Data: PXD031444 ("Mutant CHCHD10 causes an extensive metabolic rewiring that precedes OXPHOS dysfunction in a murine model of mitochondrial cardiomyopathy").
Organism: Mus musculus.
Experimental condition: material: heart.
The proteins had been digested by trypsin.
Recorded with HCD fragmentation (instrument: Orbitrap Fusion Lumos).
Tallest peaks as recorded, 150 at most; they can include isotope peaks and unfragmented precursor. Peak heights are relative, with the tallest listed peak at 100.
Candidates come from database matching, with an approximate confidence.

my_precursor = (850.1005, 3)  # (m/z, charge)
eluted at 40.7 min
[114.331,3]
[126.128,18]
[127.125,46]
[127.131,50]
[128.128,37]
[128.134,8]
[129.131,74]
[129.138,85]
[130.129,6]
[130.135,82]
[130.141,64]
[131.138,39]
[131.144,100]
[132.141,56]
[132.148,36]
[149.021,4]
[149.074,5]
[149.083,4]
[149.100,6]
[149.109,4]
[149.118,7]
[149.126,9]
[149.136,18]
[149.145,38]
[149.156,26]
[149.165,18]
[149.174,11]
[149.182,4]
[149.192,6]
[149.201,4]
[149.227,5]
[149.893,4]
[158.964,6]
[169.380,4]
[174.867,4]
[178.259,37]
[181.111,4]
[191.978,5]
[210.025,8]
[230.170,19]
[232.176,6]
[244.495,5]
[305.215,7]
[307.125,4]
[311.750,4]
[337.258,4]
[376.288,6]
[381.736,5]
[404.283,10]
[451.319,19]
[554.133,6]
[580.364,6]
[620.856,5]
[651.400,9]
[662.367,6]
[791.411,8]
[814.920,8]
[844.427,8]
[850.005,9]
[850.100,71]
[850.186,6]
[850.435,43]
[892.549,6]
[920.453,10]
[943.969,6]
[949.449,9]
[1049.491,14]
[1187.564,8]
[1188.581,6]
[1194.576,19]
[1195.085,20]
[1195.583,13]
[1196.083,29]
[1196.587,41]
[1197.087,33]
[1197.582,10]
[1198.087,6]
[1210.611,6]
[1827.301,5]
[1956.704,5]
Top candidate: [+304.2071]-VEEEEERC[+57.0215]QYLQAEK[+304.2071]
Match probability: 0.98
Modified residues: a TMTpro tag on the N-terminus, carbamidomethylation on C8 and a TMTpro tag on K15
Bonds covered: 9 of 14
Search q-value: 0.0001
Organism: Mus musculus
Observed mass: 2547.280 Da
Residues the ladder does not order: R7-Y10, L11-Q12
Ions assigned: tag reporter (131.14), tag reporter (129.14), tag reporter (130.14), tag reporter (129.13), prec^3 (850.10), tag reporter (130.14), tag reporter (132.14), tag reporter (127.13), tag reporter (127.13), prec^3 13C (850.44), tag reporter (131.14), tag reporter (128.13), tag reporter (132.15), y1 (451.32), tag reporter (126.13), b6 (1049.49), b1 (404.28), b5 (920.45), y3 (651.40), b12^2 (949.45), tag reporter (128.13), y10^2 (814.92), prec-NH3^3 (844.43), b4 (791.41), tag ion (305.22), y12^2 (943.97), a1 (376.29), tag reporter (130.13), y2 (580.36), b3 (662.37), y5 (892.55)